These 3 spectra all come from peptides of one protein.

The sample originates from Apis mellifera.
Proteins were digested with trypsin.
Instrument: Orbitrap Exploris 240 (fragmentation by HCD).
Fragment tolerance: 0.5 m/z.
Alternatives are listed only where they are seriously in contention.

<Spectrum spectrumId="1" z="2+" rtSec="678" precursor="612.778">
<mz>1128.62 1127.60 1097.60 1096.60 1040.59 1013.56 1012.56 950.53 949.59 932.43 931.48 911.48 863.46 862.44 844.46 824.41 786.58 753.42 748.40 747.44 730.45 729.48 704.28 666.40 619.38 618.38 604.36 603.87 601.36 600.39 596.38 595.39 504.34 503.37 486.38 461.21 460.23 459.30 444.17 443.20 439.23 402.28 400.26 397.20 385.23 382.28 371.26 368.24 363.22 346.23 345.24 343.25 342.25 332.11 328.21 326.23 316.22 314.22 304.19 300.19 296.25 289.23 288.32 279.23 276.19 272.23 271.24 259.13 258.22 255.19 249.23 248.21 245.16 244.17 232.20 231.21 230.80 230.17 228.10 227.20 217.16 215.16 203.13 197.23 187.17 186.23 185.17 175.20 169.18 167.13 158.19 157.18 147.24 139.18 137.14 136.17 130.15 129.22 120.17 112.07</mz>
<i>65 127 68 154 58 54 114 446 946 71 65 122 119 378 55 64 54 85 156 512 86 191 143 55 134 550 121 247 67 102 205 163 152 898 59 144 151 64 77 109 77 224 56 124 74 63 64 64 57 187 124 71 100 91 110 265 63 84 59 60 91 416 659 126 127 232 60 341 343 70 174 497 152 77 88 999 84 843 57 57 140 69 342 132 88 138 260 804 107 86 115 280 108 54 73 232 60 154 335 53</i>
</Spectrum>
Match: QFSDEDTINR, 99%
Peak identities: 175.20 = y1 +R; 289.23 = y2 +N; 402.28 = y3 +I; 503.37 = y4 +T; 618.38 = y5 +D; 747.44 = y6 +E; 862.44 = y7 +D; 949.59 = y8 +S; 1096.60 = y9 +F; 276.19 = b2 +QF; 363.22 = b3 +S; 157.18 = y1-H2O; 271.24 = y2-H2O; 272.23 = y2-NH3; 385.23 = y3-NH3; 486.38 = y4-NH3; 600.39 = y5-H2O; 844.46 = y7-H2O; 931.48 = y8-H2O; 932.43 = y8-NH3; 258.22 = b2-H2O; 345.24 = b3-H2O; 346.23 = b3-NH3; 460.23 = b4-H2O; 704.28 = b6-H2O; 248.21 = a2; 603.87 = parent-H2O(2+); 120.17 = imm F; 504.34 = y4+i; 619.38 = y5+i; 748.40 = y6+i; 863.46 = y7+i; 950.53 = y8+i; 1097.60 = y9+i

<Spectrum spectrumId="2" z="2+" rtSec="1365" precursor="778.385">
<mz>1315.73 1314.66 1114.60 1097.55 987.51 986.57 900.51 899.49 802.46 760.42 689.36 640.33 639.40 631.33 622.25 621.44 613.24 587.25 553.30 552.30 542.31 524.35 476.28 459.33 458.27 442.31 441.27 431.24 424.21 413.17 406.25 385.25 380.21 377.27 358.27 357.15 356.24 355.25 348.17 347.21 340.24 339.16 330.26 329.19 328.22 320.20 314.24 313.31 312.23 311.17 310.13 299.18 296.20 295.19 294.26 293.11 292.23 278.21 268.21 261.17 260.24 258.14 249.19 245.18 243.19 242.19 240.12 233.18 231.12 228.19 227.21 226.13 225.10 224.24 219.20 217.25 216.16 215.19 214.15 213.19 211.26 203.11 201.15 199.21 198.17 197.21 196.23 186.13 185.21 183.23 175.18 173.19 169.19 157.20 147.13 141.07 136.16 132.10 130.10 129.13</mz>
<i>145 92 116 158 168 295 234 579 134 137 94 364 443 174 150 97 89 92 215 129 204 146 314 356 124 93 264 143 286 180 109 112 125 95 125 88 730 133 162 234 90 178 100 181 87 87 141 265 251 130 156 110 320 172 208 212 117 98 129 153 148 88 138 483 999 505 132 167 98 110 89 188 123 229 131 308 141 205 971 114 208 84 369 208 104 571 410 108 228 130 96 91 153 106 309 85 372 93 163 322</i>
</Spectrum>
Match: QLAEQSPYYESLK, 99%
Peak identities: 147.13 = y1 +K; 260.24 = y2 +L; 347.21 = y3 +S; 476.28 = y4 +E; 639.40 = y5 +Y; 802.46 = y6 +Y; 899.49 = y7 +P; 986.57 = y8 +S; 1114.60 = y9 +Q; 1314.66 = y11 +AE; 242.19 = b2 +QL; 313.31 = b3 +A; 442.31 = b4 +E; 129.13 = y1-H2O; 243.19 = y2-NH3; 458.27 = y4-H2O; 459.33 = y4-NH3; 1097.55 = y9-NH3; 224.24 = b2-H2O; 296.20 = b3-NH3; 424.21 = b4-H2O; 552.30 = b5-H2O; 553.30 = b5-NH3; 214.15 = a2; 542.31 = a5; 136.16 = imm Y; 900.51 = y7+i; 987.51 = y8+i

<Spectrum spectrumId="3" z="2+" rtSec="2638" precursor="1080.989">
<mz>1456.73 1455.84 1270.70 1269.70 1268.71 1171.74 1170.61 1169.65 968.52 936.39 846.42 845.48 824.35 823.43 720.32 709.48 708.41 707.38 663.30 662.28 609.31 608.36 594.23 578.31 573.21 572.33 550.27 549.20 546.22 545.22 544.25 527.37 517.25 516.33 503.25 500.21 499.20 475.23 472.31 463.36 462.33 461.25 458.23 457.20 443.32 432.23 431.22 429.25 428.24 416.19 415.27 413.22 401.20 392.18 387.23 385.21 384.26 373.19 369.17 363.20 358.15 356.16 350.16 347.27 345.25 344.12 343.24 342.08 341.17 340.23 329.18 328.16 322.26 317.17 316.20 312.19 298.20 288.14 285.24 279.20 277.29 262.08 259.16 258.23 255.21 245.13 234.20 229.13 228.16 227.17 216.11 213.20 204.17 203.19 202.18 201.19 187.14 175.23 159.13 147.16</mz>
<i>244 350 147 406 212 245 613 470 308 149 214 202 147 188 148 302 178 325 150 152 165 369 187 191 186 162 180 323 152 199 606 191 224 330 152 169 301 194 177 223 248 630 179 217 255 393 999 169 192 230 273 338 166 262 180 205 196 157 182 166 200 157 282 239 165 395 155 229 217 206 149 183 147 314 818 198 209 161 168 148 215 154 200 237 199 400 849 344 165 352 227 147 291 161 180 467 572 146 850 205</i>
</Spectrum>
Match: DAEDLYWVSDGSNTFNISK, 99%
Peak identities: 147.16 = y1 +K; 234.20 = y2 +S; 347.27 = y3 +I; 461.25 = y4 +N; 608.36 = y5 +F; 709.48 = y6 +T; 823.43 = y7 +N; 1169.65 = y11; 1268.71 = y12 +V; 187.14 = b2 +DA; 316.20 = b3 +E; 431.22 = b4 +D; 544.25 = b5 +L; 707.38 = b6 +Y; 443.32 = y4-H2O; 298.20 = b3-H2O; 413.22 = b4-H2O; 288.14 = a3; 516.33 = a5; 432.23 = b4+i; 462.33 = y4+i; 545.22 = b5+i; 609.31 = y5+i; 708.41 = b6+i

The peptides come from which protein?
Heat shock protein 75 kDa, mitochondrial (LOC550968, A0A7M7RA97).

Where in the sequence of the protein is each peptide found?
DAEDLYWVSDGSNTFNISK (221-239), QFSDEDTINR (259-268), QLAEQSPYYESLK (502-514).

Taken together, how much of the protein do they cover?
42 out of 693 residues (6%).